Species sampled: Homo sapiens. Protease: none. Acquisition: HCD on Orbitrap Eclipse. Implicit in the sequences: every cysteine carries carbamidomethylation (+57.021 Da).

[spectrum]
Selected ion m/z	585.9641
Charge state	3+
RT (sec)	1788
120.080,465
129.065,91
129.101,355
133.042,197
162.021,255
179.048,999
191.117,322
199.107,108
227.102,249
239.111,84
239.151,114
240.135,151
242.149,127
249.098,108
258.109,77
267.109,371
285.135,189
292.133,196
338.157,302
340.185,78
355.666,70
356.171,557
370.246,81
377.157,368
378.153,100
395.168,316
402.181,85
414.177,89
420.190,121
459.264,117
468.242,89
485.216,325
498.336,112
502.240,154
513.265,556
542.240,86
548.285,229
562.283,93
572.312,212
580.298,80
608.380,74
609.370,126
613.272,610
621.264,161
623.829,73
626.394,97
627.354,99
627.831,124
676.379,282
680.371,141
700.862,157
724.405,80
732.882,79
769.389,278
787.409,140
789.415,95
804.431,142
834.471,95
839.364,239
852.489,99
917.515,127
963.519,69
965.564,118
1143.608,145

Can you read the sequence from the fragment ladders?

Since the precursor at m/z 585.9641 has charge 3+, its neutral mass is 1754.870 Da.

Reading from the C-terminal end, the y series starts at water plus a proton (19.018):
y1 179.048: +160.030 = C(+57.02)
y2 292.133: +113.085 = L/I
y3 420.190: +128.057 = Q
y4 548.285: +128.095 = K
y5 676.379: +128.094 = K
y6 804.431: +128.052 = Q
y7 917.515: +113.084 = L/I
y9 1143.608: +226.093 = maybe E + P; order not shown
From the final y ion to the whole peptide (MH+): 612.27 = a stretch of undetermined residues

b ions read from the N-terminal end; the starting point is a proton (1.007):
b 356.171: +355.164 = a stretch of undetermined residues
b 485.216: +129.045 = E
b 613.272: +128.056 = Q
b 839.364: +226.092 = maybe E + P; order not shown

Result: (355.164 Da)EQ(226.092 Da)LQKKQLC, incomplete where a mass is shown. L stands for leucine or isoleucine, which have the same mass.

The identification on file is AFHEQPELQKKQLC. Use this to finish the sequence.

355.164 = AFH (calculated 355.164)
226.092 = PE (calculated 226.095)
Whole peptide: calculated 1754.877 Da, measured 1754.870.

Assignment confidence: 0.99
Peaks accounted for: {"179.05": "y1", "613.27": "b5", "356.17": "b3", "513.27": "y12^3", "120.08": "Imm-F", "267.11": "HE internal", "377.16": "HEQ-H2O internal", "485.22": "b4", "191.12": "a2", "395.17": "HEQ internal", "338.16": "b3-H2O", "676.38": "y5", "769.39": "y12^2", "227.10": "PE internal", "839.36": "b7", "548.29": "y4", "572.31": "y9^2", "133.04": "Imm-C(cam)", "292.13": "y2", "285.14": "FH internal", "700.86": "y11^2", "1143.61": "y9", "804.43": "y6", "787.41": "y6-NH3", "917.52": "y7", "242.15": "LQ internal", "627.83": "y10-NH3^2", "420.19": "y3", "459.26": "y7^2", "498.34": "LQKK internal", "249.10": "HE-H2O internal", "199.11": "PE-CO internal", "789.42": "b13^2", "562.28": "y13^3", "414.18": "FHE internal", "468.24": "QPEL internal", "402.18": "y3-H2O", "239.11": "HE-CO internal", "370.25": "LQK internal", "732.88": "b12^2", "340.19": "PEL internal", "258.11": "EQ internal", "355.67": "b6^2"}